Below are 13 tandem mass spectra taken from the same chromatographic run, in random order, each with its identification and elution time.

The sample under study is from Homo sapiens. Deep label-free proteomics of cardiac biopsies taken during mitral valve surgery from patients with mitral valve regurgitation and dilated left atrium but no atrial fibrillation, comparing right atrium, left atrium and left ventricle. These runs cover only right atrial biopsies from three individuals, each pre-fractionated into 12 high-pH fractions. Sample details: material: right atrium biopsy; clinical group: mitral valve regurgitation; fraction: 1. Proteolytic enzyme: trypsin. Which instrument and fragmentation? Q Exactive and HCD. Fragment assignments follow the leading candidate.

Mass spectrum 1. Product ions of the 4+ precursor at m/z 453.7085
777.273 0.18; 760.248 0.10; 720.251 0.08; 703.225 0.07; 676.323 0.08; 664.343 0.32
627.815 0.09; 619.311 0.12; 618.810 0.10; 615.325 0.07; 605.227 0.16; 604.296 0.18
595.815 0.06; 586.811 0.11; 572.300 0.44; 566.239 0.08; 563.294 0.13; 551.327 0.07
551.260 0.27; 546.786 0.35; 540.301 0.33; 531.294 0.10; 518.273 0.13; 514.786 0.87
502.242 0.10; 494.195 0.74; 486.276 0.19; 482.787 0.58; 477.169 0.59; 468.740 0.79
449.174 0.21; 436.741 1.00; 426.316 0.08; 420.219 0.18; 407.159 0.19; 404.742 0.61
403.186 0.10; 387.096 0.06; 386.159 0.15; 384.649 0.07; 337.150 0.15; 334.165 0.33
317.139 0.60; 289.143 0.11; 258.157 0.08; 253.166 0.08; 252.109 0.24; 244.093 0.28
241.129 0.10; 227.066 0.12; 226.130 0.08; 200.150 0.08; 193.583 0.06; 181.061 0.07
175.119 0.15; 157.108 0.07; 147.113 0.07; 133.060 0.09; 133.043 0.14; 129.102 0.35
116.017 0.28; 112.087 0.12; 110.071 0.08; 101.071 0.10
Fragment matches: y1 = 175.119 | y4 = 566.239 | y7^2 = 468.740 | y8^2 = 518.273 | y9^2 = 546.786 | y10^2 = 604.296 | b2 = 317.139 | b3 = 477.169 | b4 = 605.227 | b5 = 720.251 | b6 = 777.273 | y1-H2O = 157.108 | y2-CH4SO = 258.157 | y4-CH4SO = 502.242 | y5-CH4SO = 615.325 | y7-CH4SO^2 = 436.741 | y8-CH4SO^2 = 486.276 | y9-CH4SO^2 = 514.786 | y10-CH4SO^2 = 572.300 | b5-NH3 = 703.225 | b6-NH3 = 760.248 | a2 = 289.143 | a3 = 449.174 | imm. Q = 101.071 | imm. R-NH3 = 112.087 | imm. C(cam) = 133.043
Potential peptides:
#1 RC[+57.0215]C[+57.0215]QDGVTRLPM[+15.9949]M[+15.9949]R (99%)
Retention time: 15.6 min

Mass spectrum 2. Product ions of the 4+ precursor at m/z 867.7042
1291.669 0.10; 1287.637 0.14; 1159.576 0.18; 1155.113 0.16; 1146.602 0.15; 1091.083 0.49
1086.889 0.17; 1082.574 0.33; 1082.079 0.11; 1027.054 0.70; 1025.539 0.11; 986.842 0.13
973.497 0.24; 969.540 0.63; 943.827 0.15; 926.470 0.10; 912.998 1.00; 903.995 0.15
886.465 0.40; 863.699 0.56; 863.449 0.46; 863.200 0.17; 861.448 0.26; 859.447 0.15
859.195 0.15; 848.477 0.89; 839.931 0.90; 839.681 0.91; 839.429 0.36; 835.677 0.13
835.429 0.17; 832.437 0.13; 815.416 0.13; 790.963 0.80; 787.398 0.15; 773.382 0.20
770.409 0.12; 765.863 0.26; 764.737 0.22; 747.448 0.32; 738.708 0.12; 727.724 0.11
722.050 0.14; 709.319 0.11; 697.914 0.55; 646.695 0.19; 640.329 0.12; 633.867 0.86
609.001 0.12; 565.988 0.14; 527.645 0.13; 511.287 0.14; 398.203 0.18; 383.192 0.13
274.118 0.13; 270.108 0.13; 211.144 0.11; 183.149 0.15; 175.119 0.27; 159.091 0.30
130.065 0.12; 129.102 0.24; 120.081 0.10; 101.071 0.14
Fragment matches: y1 = 175.119 | y11^2 = 633.867 | y12^2 = 697.914 | y13^2 = 747.448 | y14^2 = 790.963 | y14^3 = 527.645 | y15^2 = 848.477 | y15^3 = 565.988 | y16^2 = 912.998 | y16^3 = 609.001 | y17^2 = 969.540 | y17^3 = 646.695 | y18^2 = 1027.054 | y19^2 = 1091.083 | y19^3 = 727.724 | y20^2 = 1155.113 | y20^3 = 770.409 | y21^3 = 832.437 | y22^2 = 1291.669 | y22^3 = 861.448 | y29^4 = 839.429 | b2 = 211.144 | b4 = 383.192 | b5 = 511.287 | b6 = 640.329 | b7 = 787.398 | b8 = 886.465 | b9 = 973.497 | b10 = 1159.576 | b11 = 1287.637 | b13^2 = 765.863 | y16-H2O^2 = 903.995 | y19-H2O^2 = 1082.079 | y19-NH3^2 = 1082.574 | y20-NH3^2 = 1146.602 | a2 = 183.149 | p-H2O^4 = 863.200 | p-NH3^4 = 863.449 | int PGD = 270.108 | int SW = 274.118 | int PGDK = 398.203 | imm. Q = 101.071 | imm. F = 120.081 | imm. W = 159.091 | y29^4 13C = 839.681 | y29^4 13C2 = 839.931 | p-NH3^4 13C = 863.699
Potential peptides:
#1 LPGDKEFVSWQQDLEDSVKPTQQARPTVIR (98%)
Retention time: 52.6 min

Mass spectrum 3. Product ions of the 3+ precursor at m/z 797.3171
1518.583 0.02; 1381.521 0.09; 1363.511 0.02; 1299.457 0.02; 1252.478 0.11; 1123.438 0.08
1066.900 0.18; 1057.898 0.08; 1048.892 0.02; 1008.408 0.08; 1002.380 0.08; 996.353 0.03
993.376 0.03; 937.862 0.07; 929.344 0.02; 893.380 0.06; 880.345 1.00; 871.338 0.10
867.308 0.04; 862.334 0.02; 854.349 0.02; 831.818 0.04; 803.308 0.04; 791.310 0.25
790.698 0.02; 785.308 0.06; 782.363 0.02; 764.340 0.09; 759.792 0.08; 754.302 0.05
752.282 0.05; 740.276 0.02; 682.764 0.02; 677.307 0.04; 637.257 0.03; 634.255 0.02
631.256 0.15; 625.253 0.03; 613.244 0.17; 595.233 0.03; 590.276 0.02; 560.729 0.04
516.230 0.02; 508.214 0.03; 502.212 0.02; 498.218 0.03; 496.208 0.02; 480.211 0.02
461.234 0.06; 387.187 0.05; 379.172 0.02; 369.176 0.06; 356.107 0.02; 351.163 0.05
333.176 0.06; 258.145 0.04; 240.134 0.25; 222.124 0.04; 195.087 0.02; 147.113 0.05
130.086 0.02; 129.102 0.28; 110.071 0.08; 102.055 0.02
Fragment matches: y1 = 147.113 | y3 = 333.176 | y4 = 461.234 | y5 = 590.276 | y6 = 677.307 | y7 = 764.340 | y8 = 893.380 | y9 = 1008.408 | y10 = 1123.438 | y11 = 1252.478 | y12 = 1381.521 | y13 = 1518.583 | y13^2 = 759.792 | y14^2 = 803.308 | y15^2 = 831.818 | y16^2 = 880.345 | y17^2 = 937.862 | y18^2 = 1002.380 | y19^2 = 1066.900 | y20^3 = 754.302 | b2 = 258.145 | b3 = 387.187 | b4 = 516.230 | b5 = 631.256 | b11^2 = 634.255 | b19^2 = 1057.898 | y1-H2O = 129.102 | y1-NH3 = 130.086 | y12-H2O = 1363.511 | y16-H2O^2 = 871.338 | y17-NH3^2 = 929.344 | y18-H2O^2 = 993.376 | b2-H2O = 240.134 | b3-H2O = 369.176 | b4-H2O = 498.218 | b5-H2O = 613.244 | b8-H2O = 854.349 | b9-H2O^2 = 496.208 | b10-H2O^2 = 560.729 | b11-H2O^2 = 625.253 | b12-H2O^2 = 682.764 | b13-H2O^2 = 740.276 | b19-H2O^2 = 1048.892 | a1 = 102.055 | p-H2O^3 = 791.310 | int PGSH = 379.172 | int KEED = 502.212 | int PGSHE = 508.214 | int PGSHEE = 637.257 | imm. H = 110.071
Potential peptides:
#1 EKEEDPGSHEEDDESSEQGEK (99%)
Retention time: 9.2 min

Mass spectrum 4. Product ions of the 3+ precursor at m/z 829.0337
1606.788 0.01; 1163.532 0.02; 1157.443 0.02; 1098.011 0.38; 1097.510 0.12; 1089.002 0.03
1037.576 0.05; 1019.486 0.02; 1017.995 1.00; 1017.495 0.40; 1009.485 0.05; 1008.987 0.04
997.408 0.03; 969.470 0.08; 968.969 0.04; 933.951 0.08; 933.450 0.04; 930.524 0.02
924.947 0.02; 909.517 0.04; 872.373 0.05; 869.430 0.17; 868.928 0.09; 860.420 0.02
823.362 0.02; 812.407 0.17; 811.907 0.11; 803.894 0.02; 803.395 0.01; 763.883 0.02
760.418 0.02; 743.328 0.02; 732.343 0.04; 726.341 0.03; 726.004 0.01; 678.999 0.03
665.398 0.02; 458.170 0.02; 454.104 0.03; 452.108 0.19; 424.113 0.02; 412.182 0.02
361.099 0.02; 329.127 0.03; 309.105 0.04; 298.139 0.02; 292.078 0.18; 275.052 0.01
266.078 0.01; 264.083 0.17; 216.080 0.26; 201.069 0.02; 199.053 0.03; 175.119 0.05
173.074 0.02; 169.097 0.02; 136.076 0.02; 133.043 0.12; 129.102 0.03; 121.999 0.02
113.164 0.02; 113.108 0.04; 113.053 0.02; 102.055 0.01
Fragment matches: y1 = 175.119 | y5 = 665.398 | y7 = 909.517 | y8 = 1037.576 | y13^2 = 811.907 | y14^2 = 868.928 | y15^2 = 933.450 | y16^2 = 968.969 | y17^2 = 1017.495 | y18^2 = 1097.510 | b2 = 292.078 | b3 = 452.108 | y13-NH3^2 = 803.395 | y14-NH3^2 = 860.420 | y17-NH3^2 = 1008.987 | y18-NH3^2 = 1089.002 | a1 = 133.043 | a2 = 264.083 | a3 = 424.113 | p-NH3^3 = 823.362 | int PAE = 298.139 | int C[+57.0215]PA = 329.127 | int PAEN = 412.182 | int C[+57.0215]PAE = 458.170 | imm. E = 102.055 | imm. Y = 136.076 | y13-NH3^2 13C = 803.894 | y13^2 13C = 812.407 | y14^2 13C = 869.430 | y15^2 13C = 933.951 | y16^2 13C = 969.470 | y17-NH3^2 13C = 1009.485
Potential peptides:
#1 C[+57.0215]MC[+57.0215]PAENPGC[+57.0215]RDQPFTILYR (99%)
Retention time: 46.9 min

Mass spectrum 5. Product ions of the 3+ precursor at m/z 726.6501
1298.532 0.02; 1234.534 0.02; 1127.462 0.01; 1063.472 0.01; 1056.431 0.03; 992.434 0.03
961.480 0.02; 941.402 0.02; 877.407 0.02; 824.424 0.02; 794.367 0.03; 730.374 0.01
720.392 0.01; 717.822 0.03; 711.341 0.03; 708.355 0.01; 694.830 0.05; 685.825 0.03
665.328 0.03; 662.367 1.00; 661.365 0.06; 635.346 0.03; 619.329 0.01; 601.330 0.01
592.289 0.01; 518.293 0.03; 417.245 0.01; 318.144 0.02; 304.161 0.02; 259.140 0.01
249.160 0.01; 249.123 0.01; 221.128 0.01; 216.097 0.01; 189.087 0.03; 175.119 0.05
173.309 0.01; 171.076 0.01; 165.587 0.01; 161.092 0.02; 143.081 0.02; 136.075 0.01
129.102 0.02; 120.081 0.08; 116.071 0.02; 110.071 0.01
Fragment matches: y1 = 175.119 | y2 = 304.161 | y3 = 417.245 | y4 = 518.293 | y5 = 665.328 | y6 = 794.367 | y7 = 941.402 | y8 = 1056.431 | y9 = 1127.462 | y11 = 1298.532 | b2 = 189.087 | y5-CH4SO = 601.330 | y6-CH4SO = 730.374 | y7-CH4SO = 877.407 | y8-CH4SO = 992.434 | y9-CH4SO = 1063.472 | y11-CH4SO = 1234.534 | b2-H2O = 171.076 | b3-H2O = 318.144 | a2 = 161.092 | imm. F = 120.081
Potential peptides:
#1 STFTDSQLGNADM[+15.9949]EM[+15.9949]TLER (99%)
Retention time: 36.9 min

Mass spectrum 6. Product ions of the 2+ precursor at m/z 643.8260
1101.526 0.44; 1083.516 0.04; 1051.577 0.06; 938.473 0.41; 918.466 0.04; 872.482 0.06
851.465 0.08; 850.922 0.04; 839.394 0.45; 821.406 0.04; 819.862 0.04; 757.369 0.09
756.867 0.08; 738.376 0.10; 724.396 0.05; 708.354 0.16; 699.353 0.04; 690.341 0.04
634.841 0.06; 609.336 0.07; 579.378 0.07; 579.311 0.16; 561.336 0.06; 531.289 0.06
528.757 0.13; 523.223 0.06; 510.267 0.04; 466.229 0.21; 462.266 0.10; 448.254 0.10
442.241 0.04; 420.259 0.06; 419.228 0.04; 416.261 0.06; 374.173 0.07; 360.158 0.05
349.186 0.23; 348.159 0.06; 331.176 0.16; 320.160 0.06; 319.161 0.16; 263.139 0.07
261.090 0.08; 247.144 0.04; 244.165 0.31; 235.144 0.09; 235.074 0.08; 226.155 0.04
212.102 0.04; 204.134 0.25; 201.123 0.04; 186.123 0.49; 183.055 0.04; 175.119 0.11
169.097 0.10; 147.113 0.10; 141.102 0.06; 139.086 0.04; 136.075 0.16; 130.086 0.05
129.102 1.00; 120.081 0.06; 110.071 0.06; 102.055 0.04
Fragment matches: y1 = 147.113 | y2 = 204.134 | y3 = 319.161 | y4 = 466.229 | y5 = 579.311 | y6 = 708.354 | y7 = 839.394 | y9 = 1101.526 | b2 = 186.123 | b3 = 349.186 | b4 = 448.254 | b9 = 1083.516 | y1-H2O = 129.102 | y1-NH3 = 130.086 | b2-NH3 = 169.097 | b3-H2O = 331.176 | a4 = 420.259 | int YV-CO = 235.144 | int ME = 261.090 | int YV = 263.139 | int VME = 360.158 | int MEL = 374.173 | int YVME = 523.223 | imm. E = 102.055 | imm. F = 120.081 | imm. Y = 136.075
Potential peptides:
#1 GKYVMELFDGK (99%)
Retention time: 41.7 min

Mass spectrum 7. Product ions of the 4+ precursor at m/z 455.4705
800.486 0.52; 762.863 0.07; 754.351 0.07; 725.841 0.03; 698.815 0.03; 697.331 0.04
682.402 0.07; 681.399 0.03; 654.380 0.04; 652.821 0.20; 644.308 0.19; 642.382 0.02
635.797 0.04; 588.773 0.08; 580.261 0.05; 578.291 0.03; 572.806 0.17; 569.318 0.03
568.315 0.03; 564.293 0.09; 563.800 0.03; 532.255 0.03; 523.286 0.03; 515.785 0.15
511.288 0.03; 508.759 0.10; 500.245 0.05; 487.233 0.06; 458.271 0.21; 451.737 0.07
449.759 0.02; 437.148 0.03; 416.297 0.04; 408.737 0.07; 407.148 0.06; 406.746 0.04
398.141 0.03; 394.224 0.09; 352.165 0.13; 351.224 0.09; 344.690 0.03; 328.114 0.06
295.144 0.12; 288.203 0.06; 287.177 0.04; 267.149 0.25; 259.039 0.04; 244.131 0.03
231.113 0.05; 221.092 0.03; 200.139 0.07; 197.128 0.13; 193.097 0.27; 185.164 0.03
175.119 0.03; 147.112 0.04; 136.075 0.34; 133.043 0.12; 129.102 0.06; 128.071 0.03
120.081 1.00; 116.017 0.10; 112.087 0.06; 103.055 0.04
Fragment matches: y1 = 147.112 | y3 = 416.297 | y5^2 = 351.224 | y6^2 = 408.737 | y7^2 = 458.271 | y8^2 = 515.785 | y9^2 = 572.806 | y10^2 = 652.821 | y12^2 = 762.863 | b2 = 295.144 | b3 = 352.165 | y1-H2O = 129.102 | y3-NH3^2 = 200.139 | y7-NH3^2 = 449.759 | y9-H2O^2 = 563.800 | y9-NH3^2 = 564.293 | y10-NH3^2 = 644.308 | y11-NH3^2 = 725.841 | y12-NH3^2 = 754.351 | a2 = 267.149 | int GY-CO = 193.097 | int GY = 221.092 | int VDRE = 500.245 | imm. R-NH3 = 112.087 | imm. F = 120.081 | imm. C(cam) = 133.043 | imm. Y = 136.075
Potential peptides:
#1 FFGYC[+57.0215]NDVDRELRK (99%)
Retention time: 36.0 min

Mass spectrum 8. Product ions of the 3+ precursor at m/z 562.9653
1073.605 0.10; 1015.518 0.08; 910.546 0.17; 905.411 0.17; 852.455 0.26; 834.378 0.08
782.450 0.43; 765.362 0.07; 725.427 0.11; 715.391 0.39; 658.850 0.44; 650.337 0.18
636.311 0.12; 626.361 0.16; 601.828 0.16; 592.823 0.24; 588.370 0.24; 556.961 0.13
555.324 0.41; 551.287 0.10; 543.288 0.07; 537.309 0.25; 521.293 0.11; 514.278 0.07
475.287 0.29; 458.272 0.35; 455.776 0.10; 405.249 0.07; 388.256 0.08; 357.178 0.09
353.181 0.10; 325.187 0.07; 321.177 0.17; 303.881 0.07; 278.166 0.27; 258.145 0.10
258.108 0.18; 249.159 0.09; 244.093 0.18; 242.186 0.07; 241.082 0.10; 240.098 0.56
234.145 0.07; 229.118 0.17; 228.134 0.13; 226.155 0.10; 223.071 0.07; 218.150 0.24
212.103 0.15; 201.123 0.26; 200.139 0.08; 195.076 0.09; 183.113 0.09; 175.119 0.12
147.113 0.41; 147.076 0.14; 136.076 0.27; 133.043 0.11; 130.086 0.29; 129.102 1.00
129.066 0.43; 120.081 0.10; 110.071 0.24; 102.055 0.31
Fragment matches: y1 = 147.113 | y2 = 218.150 | y4 = 388.256 | y5 = 475.287 | y6 = 588.370 | y7 = 725.427 | y8 = 782.450 | y9 = 910.546 | y9^2 = 455.776 | y10 = 1073.605 | y10^2 = 537.309 | y11^2 = 601.828 | y12^2 = 658.850 | y13^2 = 715.391 | b2 = 258.108 | y1-H2O = 129.102 | y1-NH3 = 130.086 | y2-H2O = 200.139 | y2-NH3 = 201.123 | y11-H2O^2 = 592.823 | y12-NH3^2 = 650.337 | b2-H2O = 240.098 | b2-NH3 = 241.082 | b3-H2O = 353.181 | a1 = 102.055 | p-H2O^3 = 556.961 | int LN = 228.134 | int NE = 244.093 | int LSG = 258.145 | int LNE = 357.178 | imm. H = 110.071 | imm. Y = 136.076
Potential peptides:
#1 EQLNEYKGHLSGLAK (99%)
Retention time: 25.5 min

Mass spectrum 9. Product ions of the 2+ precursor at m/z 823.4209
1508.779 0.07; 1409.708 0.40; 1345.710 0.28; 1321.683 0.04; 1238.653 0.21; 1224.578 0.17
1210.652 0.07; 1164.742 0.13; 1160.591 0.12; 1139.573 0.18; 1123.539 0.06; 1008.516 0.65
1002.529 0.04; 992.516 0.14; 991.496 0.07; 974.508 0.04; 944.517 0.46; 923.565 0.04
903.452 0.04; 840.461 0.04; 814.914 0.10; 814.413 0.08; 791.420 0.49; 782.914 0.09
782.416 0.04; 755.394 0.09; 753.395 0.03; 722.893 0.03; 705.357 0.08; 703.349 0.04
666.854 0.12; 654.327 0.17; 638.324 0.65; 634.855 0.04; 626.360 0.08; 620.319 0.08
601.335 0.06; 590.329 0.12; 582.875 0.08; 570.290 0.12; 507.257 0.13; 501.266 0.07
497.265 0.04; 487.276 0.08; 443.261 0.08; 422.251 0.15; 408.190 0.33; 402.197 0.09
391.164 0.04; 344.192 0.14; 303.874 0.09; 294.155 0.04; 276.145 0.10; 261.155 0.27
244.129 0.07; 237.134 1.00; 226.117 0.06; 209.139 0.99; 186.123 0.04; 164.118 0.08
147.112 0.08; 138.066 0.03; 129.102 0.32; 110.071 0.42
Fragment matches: y1 = 147.112 | y2 = 261.155 | y3 = 408.190 | y4 = 507.257 | y5 = 654.327 | y6 = 753.395 | y9 = 1008.516 | y10 = 1123.539 | y13 = 1409.708 | y13^2 = 705.357 | y14 = 1508.779 | b2 = 237.134 | b3 = 294.155 | b4 = 422.251 | b6 = 638.324 | b10 = 992.516 | b11 = 1139.573 | b11^2 = 570.290 | b12 = 1238.653 | y1-H2O = 129.102 | y2-NH3 = 244.129 | y3-CH4SO = 344.192 | y3-NH3 = 391.164 | y4-CH4SO = 443.261 | y5-CH4SO = 590.329 | y9-CH4SO = 944.517 | y9-NH3 = 991.496 | y11-CH4SO = 1160.591 | y13-CH4SO = 1345.710 | b3-H2O = 276.145 | b6-H2O = 620.319 | b10-H2O = 974.508 | b13-CH4SO = 1321.683 | a2 = 209.139 | a12 = 1210.652 | p-CH4SO^2 = 791.420 | p-H2O^2 = 814.413 | p-NH3^2 = 814.914 | int GK = 186.123 | int GKTD = 402.197 | int PGTVFV = 601.335 | imm. H = 110.071
Potential peptides:
#1 HVGKTDPGTVFVM[+15.9949]NK (99%)
Retention time: 19.1 min

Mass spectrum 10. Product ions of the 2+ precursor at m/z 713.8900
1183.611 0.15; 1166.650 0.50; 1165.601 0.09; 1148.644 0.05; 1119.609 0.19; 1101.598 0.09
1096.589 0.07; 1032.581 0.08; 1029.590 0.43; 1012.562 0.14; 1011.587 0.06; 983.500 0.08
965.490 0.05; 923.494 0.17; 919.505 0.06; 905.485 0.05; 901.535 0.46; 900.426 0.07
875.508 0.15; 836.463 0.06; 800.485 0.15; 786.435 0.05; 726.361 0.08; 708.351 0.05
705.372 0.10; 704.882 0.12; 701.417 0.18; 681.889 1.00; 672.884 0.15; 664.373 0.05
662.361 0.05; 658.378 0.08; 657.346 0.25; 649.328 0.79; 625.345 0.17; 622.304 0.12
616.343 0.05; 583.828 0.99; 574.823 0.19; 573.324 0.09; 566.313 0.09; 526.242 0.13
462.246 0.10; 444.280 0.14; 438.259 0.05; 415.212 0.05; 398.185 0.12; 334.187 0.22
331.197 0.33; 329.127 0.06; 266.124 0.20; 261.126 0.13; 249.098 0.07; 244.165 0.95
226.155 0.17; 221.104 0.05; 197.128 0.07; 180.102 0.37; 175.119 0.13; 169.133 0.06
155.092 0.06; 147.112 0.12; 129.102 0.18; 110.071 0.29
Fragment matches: y1 = 147.112 | y2 = 244.165 | y3 = 331.197 | y4 = 444.280 | y5 = 573.324 | y6 = 701.417 | y7 = 800.485 | y8 = 901.535 | y9 = 1029.590 | y10 = 1166.650 | y10^2 = 583.828 | y11^2 = 657.346 | b2 = 261.126 | b3 = 398.185 | b4 = 526.242 | b6 = 726.361 | b8 = 983.500 | b9 = 1096.589 | b10 = 1183.611 | y1-H2O = 129.102 | y2-H2O = 226.155 | y9-H2O = 1011.587 | y9-NH3 = 1012.562 | y10-H2O = 1148.644 | y10-H2O^2 = 574.823 | y11-CH4SO^2 = 625.345 | b2-CH4SO = 197.128 | b3-CH4SO = 334.187 | b4-CH4SO = 462.246 | b6-CH4SO = 662.361 | b6-H2O = 708.351 | b8-H2O = 965.490 | b9-CH4SO = 1032.581 | b10-CH4SO = 1119.609 | b10-H2O = 1165.601 | p-CH4SO^2 = 681.889 | p-H2O^2 = 704.882 | p-NH3^2 = 705.372 | int HQ = 266.124 | imm. H = 110.071
Potential peptides:
#1 IM[+15.9949]HQTVKELSPK (99%)
Retention time: 12.6 min

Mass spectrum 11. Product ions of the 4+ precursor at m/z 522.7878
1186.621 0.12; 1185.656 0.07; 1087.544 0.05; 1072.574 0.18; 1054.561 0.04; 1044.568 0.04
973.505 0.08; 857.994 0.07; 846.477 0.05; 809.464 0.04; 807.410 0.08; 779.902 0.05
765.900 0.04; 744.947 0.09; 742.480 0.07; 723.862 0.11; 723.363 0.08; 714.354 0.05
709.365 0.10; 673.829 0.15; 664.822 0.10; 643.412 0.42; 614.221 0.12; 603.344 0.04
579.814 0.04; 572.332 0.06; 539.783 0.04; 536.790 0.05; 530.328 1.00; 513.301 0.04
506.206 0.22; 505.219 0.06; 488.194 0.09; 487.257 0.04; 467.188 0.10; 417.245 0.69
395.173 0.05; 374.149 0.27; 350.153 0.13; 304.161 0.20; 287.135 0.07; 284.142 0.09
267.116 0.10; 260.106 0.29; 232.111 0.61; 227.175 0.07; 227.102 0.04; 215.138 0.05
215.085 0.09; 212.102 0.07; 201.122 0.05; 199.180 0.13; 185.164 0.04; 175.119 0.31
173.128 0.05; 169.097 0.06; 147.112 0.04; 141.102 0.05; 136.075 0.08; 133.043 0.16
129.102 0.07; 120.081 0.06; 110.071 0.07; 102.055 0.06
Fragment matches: y1 = 175.119 | y2 = 304.161 | y3 = 417.245 | y4 = 530.328 | y5 = 643.412 | y6 = 742.480 | y12^2 = 744.947 | y13^2 = 809.464 | y14^2 = 857.994 | y14^3 = 572.332 | b2 = 260.106 | b3 = 374.149 | b11^2 = 673.829 | b12^2 = 723.363 | b13^2 = 779.902 | y2-NH3 = 287.135 | y4-NH3 = 513.301 | b11-H2O^2 = 664.822 | b12-H2O^2 = 714.354 | a1 = 133.043 | a2 = 232.111 | p^2 = 1044.568 | int TV-CO = 173.128 | int IL-CO = 199.180 | int TV = 201.122 | int NP = 212.102 | int PE = 227.102 | int IL = 227.175 | imm. E = 102.055 | imm. Y = 136.075 | b12^2 13C = 723.862
Potential peptides:
#1 C[+57.0215]VNPETKRPYTVILIER (99%)
Retention time: 36.7 min

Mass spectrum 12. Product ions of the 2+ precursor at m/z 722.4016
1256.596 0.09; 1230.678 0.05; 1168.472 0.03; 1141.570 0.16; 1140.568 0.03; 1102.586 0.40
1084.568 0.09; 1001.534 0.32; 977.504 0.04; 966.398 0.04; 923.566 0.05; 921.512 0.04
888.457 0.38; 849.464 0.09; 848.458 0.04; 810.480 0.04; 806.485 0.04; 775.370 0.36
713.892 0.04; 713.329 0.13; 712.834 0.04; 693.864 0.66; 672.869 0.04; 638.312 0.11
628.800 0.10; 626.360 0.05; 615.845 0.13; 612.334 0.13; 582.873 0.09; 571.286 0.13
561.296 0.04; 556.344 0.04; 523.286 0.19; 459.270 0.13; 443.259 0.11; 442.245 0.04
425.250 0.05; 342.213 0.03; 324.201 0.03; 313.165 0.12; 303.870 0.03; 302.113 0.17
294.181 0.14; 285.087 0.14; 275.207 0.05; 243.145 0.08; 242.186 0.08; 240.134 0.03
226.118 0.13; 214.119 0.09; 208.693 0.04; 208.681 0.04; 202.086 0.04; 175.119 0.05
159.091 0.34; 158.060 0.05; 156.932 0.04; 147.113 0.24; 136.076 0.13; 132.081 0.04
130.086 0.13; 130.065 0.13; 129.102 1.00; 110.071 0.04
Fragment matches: y1 = 147.113 | y2 = 294.181 | y4 = 523.286 | y5 = 638.312 | y6 = 775.370 | y7 = 888.457 | y8 = 1001.534 | y9 = 1102.586 | y10 = 1230.678 | y10^2 = 615.845 | y11^2 = 672.869 | b2 = 214.119 | b3 = 342.213 | b4 = 443.259 | b5 = 556.344 | b7 = 806.485 | b8 = 921.512 | y1-H2O = 129.102 | y1-NH3 = 130.086 | y9-H2O = 1084.568 | b3-H2O = 324.201 | b4-H2O = 425.250 | p-NH3^2 = 713.892 | imm. H = 110.071
Potential peptides:
#1 VNKTIIHDTQFK (99%)
Retention time: 18.6 min

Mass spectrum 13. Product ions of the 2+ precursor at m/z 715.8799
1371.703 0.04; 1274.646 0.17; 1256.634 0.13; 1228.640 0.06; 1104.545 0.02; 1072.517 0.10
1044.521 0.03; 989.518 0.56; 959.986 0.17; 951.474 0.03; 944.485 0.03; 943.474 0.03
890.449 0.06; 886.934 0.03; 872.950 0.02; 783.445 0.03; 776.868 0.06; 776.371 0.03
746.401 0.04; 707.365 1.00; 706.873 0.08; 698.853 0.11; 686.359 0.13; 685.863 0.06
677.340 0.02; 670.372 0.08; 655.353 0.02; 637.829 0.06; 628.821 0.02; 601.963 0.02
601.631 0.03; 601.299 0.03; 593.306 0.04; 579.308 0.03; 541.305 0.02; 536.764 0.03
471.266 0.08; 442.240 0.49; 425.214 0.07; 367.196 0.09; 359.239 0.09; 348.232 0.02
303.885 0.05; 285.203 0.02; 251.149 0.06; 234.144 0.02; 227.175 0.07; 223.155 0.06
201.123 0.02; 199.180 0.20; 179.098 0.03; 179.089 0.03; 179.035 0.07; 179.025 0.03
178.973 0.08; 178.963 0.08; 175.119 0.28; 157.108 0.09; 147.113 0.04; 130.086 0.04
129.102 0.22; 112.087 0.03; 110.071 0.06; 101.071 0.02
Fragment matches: y1 = 175.119 | y3 = 359.239 | y7 = 890.449 | y8 = 989.518 | y9 = 1104.545 | y11 = 1274.646 | y11^2 = 637.829 | b4 = 442.240 | b5 = 541.305 | b6 = 655.353 | b7 = 783.445 | b8 = 943.474 | b9 = 1072.517 | b9^2 = 536.764 | b10^2 = 593.306 | b11 = 1256.634 | b11^2 = 628.821 | y1-H2O = 157.108 | b4-NH3 = 425.214 | a9 = 1044.521 | a11 = 1228.640 | p-H2O^2 = 706.873 | p-NH3^2 = 707.365 | imm. R-NH3 = 112.087 | b8 13C = 944.485
Potential peptides:
#1 RGLDVNKC[+57.0215]EIAR (99%)
Retention time: 18.0 min